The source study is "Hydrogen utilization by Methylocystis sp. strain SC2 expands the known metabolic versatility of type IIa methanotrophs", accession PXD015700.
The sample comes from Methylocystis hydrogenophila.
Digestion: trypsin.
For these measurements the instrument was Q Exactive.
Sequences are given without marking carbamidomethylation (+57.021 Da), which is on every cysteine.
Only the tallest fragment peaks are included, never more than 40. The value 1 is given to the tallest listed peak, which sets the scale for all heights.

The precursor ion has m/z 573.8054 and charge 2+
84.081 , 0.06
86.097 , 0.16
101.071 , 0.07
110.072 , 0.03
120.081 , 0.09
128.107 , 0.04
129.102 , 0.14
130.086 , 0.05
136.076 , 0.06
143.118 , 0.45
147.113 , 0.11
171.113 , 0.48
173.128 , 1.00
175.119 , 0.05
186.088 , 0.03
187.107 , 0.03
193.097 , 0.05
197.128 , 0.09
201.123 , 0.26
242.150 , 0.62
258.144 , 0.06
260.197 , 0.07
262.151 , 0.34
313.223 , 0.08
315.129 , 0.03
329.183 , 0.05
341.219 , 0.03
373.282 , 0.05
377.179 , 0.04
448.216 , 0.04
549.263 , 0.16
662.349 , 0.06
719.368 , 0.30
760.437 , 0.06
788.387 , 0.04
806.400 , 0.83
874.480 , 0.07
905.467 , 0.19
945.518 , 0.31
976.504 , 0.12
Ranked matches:
1. GLAVSGLTADSR - high
PTMs: none
Formula: C47H83N15O18
Error: -6.8 ppm
Share of listed intensity explained: 60%
Bond coverage: 10 of 11
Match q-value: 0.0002
Order not fixed by the main ion series: G1-L2
Explained peaks:
mz,ion
175.119,y1
262.151,y2
377.179,y3
448.216,y4
549.263,y5
662.349,y6
719.368,y7
806.400,y8
905.467,y9
976.504,y10
171.113,b2
242.150,b3
341.219,b4
788.387,y8-H2O
143.118,a2
313.223,a4
187.107,internal VS
258.144,internal AVS
86.097,imm. L/I